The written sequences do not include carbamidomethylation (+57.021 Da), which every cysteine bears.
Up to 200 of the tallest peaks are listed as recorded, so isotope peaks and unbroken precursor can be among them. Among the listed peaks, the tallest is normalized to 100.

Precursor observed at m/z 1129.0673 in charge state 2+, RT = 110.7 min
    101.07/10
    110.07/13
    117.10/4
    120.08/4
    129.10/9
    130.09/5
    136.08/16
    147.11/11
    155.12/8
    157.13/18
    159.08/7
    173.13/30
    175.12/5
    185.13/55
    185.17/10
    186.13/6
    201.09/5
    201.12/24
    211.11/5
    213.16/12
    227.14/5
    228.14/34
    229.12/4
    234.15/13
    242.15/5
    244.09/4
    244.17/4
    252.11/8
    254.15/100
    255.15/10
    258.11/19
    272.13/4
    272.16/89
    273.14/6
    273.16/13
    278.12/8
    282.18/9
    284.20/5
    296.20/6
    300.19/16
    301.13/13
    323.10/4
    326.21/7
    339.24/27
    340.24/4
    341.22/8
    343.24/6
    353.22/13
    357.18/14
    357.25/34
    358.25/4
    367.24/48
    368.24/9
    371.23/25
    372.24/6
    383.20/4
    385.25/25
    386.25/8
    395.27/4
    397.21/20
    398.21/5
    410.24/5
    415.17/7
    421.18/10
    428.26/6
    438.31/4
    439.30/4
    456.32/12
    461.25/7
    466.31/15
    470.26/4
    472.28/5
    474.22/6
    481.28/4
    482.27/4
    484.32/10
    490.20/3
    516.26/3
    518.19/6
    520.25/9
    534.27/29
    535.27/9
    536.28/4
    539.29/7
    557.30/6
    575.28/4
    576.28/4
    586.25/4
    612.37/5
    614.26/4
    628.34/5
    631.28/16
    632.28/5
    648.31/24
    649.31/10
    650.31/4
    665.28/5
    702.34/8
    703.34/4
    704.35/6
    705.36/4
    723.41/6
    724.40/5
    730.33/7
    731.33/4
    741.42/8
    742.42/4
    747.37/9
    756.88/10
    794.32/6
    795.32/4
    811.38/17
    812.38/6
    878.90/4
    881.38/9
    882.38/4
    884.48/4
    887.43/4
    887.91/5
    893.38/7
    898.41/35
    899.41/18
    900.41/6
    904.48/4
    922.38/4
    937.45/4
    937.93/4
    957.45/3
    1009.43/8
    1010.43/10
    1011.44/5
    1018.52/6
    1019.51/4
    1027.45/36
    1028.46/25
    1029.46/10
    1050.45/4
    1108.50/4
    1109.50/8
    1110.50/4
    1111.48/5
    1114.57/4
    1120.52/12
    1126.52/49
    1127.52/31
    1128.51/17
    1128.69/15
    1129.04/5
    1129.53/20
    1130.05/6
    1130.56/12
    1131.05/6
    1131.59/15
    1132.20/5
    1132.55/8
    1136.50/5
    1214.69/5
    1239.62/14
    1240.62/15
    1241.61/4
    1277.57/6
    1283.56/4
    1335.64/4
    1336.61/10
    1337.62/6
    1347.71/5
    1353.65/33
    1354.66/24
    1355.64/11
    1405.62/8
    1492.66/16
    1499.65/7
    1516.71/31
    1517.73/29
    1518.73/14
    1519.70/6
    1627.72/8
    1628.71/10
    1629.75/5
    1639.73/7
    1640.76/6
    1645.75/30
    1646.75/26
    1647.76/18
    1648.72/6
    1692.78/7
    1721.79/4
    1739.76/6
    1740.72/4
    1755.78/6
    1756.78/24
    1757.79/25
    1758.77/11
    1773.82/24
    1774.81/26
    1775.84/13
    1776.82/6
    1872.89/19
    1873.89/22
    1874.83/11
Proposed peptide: LASIVQEYNIVESYNHYSK
Certainty: 99%
Mods: none; Molecular formula: C102H153N25O33; Calculated mass: 2256.1063 Da; Intensity explained: 71%; Bond coverage: 17 of 18; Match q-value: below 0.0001; Protein: Cytochrome b-c1 complex reductase subunit, mitochondrial (COR1, A0A1D8PP59); Location: 286-304
Fragment matches:
m/z 254.15: b3-H2O
m/z 272.16: b3
m/z 185.13: b2
m/z 1126.52: y9
m/z 367.24: b4-H2O
m/z 1027.45: y8
m/z 898.41: y7
m/z 357.25: a4
m/z 228.14: internal VQ
m/z 1353.65: y11
m/z 1127.52: y9 isotope
m/z 1516.71: y12
m/z 1645.75: y13
m/z 173.13: internal SI-CO
m/z 1517.73: y12 isotope
m/z 534.27: y4
m/z 1774.81: y14 isotope
m/z 1646.75: y13 isotope
m/z 385.25: b4
m/z 1757.79: y14-NH3 isotope
m/z 371.23: internal ASIV
m/z 1028.46: y8 isotope
m/z 1354.66: y11 isotope
m/z 648.31: y5
m/z 1773.82: y14
m/z 201.12: internal SI
m/z 1756.78: y14-NH3
m/z 1873.89: y15 isotope
m/z 397.21: y3
m/z 1872.89: y15
m/z 258.11: internal QE
m/z 1647.76: y13 2nd isotope
m/z 157.13: a2
m/z 899.41: y7 isotope
m/z 811.38: y6
m/z 631.28: y5-NH3
m/z 136.08: imm(Y)
m/z 300.19: internal SIV
m/z 1240.62: y10 isotope
m/z 466.31: b5-H2O
m/z 357.18: internal VQE
m/z 1239.62: y10
m/z 1518.73: y12 2nd isotope
m/z 301.13: internal HY
m/z 110.07: imm(H)
m/z 273.16: b3 isotope
m/z 234.15: y2
m/z 456.32: a5
m/z 213.16: internal IV
m/z 147.11: y1
m/z 649.31: y5 isotope
m/z 1010.43: y8-NH3
m/z 101.07: imm(Q)
m/z 484.32: b5
m/z 1029.46: y8 2nd isotope
m/z 421.18: internal QEY
m/z 185.17: internal IV-CO
m/z 255.15: b3-H2O isotope
m/z 535.27: y4 isotope
m/z 129.10: y1-H2O
m/z 282.18: internal SIV-H2O
m/z 520.25: internal VQEY
m/z 881.38: y7-NH3
m/z 368.24: b4-H2O isotope
m/z 386.25: b4 isotope
m/z 278.12: internal YN
m/z 1109.50: y9-NH3
m/z 341.22: internal IVQ
m/z 741.42: b7
m/z 252.11: internal NH
m/z 159.08: internal AS
m/z 415.17: internal YNH
m/z 273.14: internal HY-CO
m/z 1018.52: b9
m/z 372.24: internal ASIV isotope
m/z 428.26: internal SIVQ
m/z 723.41: b7-H2O
m/z 186.13: b2 isotope
m/z 812.38: y6 isotope
m/z 900.41: y7 2nd isotope
m/z 612.37: b6
m/z 130.09: y1-NH3
m/z 632.28: y5-NH3 isotope
m/z 724.40: b7-NH3
m/z 1011.44: y8-NH3 isotope
m/z 211.11: internal VE-H2O
m/z 398.21: y3 isotope
m/z 882.38: y7-NH3 isotope
m/z 878.90: y14-NH3^2
m/z 1110.50: y9-NH3 isotope
m/z 358.25: a4 isotope
m/z 1108.50: y9-H2O
m/z 742.42: b7 isotope
m/z 229.12: internal VE
m/z 536.28: y4 2nd isotope
m/z 1335.64: y11-H2O
m/z 904.48: b8
m/z 244.17: a3
m/z 650.31: y5 2nd isotope
m/z 516.26: y4-H2O

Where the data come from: Biological source: Candida albicans. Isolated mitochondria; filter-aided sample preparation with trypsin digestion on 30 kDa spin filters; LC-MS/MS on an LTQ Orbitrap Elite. enzyme=trypsin. The measurements used LTQ Orbitrap Elite as the mass spectrometer and HCD for fragmentation.